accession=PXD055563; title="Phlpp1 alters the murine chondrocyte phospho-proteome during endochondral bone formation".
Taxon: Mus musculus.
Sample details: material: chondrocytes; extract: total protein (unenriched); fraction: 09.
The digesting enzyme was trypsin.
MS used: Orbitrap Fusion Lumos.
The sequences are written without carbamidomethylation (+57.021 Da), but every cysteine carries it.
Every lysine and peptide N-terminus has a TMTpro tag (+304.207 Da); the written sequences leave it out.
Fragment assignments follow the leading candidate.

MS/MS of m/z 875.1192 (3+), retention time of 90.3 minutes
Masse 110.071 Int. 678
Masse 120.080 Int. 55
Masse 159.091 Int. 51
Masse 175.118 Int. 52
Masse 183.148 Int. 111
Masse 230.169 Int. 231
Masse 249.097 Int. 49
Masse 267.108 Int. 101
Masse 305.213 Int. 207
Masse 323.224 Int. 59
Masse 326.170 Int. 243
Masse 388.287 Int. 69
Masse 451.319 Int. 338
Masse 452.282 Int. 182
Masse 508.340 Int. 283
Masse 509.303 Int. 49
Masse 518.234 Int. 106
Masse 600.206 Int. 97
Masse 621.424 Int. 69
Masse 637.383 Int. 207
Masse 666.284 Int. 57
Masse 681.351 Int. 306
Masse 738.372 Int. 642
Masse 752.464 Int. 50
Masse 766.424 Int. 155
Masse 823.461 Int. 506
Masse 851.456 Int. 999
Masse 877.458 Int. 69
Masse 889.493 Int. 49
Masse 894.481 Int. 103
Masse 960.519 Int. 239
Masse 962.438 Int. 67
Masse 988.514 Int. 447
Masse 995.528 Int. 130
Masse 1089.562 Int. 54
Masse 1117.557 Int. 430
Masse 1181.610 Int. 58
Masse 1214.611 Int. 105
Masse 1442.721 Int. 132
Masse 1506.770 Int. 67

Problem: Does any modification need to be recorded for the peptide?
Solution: No reportable modification.

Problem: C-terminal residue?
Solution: Lysine, written K.

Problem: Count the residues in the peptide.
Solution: The peptide is 18 residues long.

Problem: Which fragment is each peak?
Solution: 851.456 (b(6)); 110.071 (imm. H); 738.372 (b(5)); 823.461 (a(6)); 988.514 (b(7)); 1117.557 (b(8)); 451.319 (y(1)); 681.351 (b(4)); 508.340 (y(2)); 326.170 (int. PLD); 960.519 (a(7)); 637.383 (y(3)); 305.213 (tag ion); 452.282 (b(1)); 766.424 (y(4)); 1442.721 (b(11)); 995.528 (y(6)); 1214.611 (b(9)); 894.481 (y(5)); 267.108 (int. HE); 877.458 (y(5)-17); 1506.770 (y(10)); 1181.610 (y(7)); 120.080 (imm. F); 1089.562 (a(8)); 159.091 (imm. W); 509.303 (b(2)); 249.097 (int. HE-18)

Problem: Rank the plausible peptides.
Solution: FGGDGLHEPLDWTQEEGK (confidence 90%)

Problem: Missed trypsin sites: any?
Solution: No.

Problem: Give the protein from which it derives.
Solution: Pseudouridylate synthase 1 homolog (Pus1, Q9WU56), residues 343 to 360.

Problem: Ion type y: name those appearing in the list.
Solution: y1, y2, y3, y4, y5, y6, y7 and y10.

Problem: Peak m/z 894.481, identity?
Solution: m/z 894.481 is y(5): the last 5 residues (QEEGK), charge 1+.